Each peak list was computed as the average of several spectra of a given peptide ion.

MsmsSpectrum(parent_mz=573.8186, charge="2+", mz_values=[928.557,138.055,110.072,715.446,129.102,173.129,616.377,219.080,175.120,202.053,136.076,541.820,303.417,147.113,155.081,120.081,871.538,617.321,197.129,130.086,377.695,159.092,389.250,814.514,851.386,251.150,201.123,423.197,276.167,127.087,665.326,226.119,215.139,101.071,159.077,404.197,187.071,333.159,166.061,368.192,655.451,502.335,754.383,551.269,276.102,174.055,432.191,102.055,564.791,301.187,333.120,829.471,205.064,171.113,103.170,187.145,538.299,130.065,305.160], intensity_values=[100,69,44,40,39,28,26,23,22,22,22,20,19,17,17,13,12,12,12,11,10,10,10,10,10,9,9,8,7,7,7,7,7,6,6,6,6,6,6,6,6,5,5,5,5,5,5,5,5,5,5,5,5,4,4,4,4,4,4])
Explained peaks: 175.120 is y1 +R; 276.167 is y2 +T; 389.250 is y3 +I; 502.335 is y4 +I; 616.377 is y5 +N; 715.446 is y6 +V; 814.514 is y7 +V; 871.538 is y8 +G; 928.557 is y9 +G; 538.299 is y10(2+) +M(ox); 219.080 is b2 +AM(ox); 276.102 is b3 +G; 333.120 is b4 +G; 432.191 is b5 +V; 155.081 is b2-CH4SO; 368.192 is b5-CH4SO; 404.197 is a5; 541.820 is precursor-CH4SO(2+)
Shortlist:
1) AM(ox)GGVVNIITR (prob. 99%)
Molecular formula: C48H87N15O15S
Monoisotopic mass: 1145.6227 Da
Share of listed intensity explained: 40%
Cleavages seen: 10 of 10
Residues whose order the peaks leave open: none

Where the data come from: The sample under study is from Escherichia coli. The peptide ions were fragmented by HCD.